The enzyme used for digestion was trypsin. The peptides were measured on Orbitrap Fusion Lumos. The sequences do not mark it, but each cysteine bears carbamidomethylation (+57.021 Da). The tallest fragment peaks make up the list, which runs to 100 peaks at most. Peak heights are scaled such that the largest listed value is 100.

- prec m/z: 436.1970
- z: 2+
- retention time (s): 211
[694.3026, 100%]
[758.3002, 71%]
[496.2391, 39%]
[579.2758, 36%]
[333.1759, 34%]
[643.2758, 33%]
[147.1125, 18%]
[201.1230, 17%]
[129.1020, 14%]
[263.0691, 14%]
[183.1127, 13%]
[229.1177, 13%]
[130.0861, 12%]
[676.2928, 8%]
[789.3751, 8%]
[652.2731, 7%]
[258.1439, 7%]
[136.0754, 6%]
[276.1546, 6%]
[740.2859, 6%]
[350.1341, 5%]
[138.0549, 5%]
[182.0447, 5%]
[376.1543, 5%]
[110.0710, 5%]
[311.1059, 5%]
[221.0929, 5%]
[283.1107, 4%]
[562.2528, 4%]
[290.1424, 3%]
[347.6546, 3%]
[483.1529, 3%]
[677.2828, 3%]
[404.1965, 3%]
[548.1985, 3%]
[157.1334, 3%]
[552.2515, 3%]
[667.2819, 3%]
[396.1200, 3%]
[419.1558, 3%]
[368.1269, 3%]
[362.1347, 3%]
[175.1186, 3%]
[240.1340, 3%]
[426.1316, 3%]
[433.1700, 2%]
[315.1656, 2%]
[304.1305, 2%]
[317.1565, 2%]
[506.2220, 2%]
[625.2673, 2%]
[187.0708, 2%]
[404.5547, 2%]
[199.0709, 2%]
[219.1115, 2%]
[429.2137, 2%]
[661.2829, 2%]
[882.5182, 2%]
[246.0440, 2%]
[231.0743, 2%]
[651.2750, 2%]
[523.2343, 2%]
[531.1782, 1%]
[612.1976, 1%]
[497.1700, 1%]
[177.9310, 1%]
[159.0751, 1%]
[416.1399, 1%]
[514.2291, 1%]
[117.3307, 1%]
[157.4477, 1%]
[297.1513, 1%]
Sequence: LDM[Oxidation]YGEK
Match confidence: very high
Modifications: oxidation on M3 | Chemical formula: C37H58N8O14S | Monoisotopic mass: 870.3793 Da | Mass error: +0.1 ppm | Neutral mass: 870.379 Da
Annotation: 129.10 y1-H2O; 130.09 y1-NH3; 136.08 imm. Y; 147.11 y1; 159.08 int(GE-CO); 187.07 int(GE); 201.12 a2; 221.09 int(YG); 229.12 b2; 258.14 y2-H2O; 263.07 int(DM[Oxidation]); 276.15 y2; 283.11 int(M[Oxidation]Y-CO); 311.11 int(M[Oxidation]Y); 315.17 y3-H2O; 333.18 y3; 350.13 int(YGE); 368.13 int(M[Oxidation]YG); 376.15 b3; 404.20 precursor-CH4SO^2; 426.13 int(DM[Oxidation]Y); 483.15 int(DM[Oxidation]YG); 496.24 y4; 497.17 int(M[Oxidation]YGE); 579.28 y5-CH4SO; 625.27 y5-H2O; 643.28 y5; 661.28 b6-CH4SO; 694.30 y6-CH4SO; 740.29 y6-H2O; 758.30 y6